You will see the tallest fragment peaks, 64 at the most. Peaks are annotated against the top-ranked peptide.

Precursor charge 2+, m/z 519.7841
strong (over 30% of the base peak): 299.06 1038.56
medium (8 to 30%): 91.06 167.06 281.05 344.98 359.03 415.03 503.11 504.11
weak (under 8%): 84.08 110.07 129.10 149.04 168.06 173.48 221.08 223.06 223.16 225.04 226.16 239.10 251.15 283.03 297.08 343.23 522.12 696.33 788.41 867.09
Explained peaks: 343.23 is y3 +PKV; 788.41 is y7; 251.15 is b2 +HL; 696.33 is b6; 223.16 is a2; 1038.56 is p; 84.08 is immonium K-NH3; 110.07 is immonium H
Sequences that fit:
1. HLDKSDPKV	medium, 80%
Observed mass: 1037.554 Da

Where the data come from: The sample originates from Homo sapiens. Sample details: run type: fraction series; strain: SK-N-MC expressing HLA-A*02:01; material: cells; health: Ewing sarcoma; treatment: untreated; extract: HLA class I peptides (bb7.2 immunoprecipitation); fraction: 10. Protease digestion: not performed. Mass spectrometer used: Orbitrap Fusion.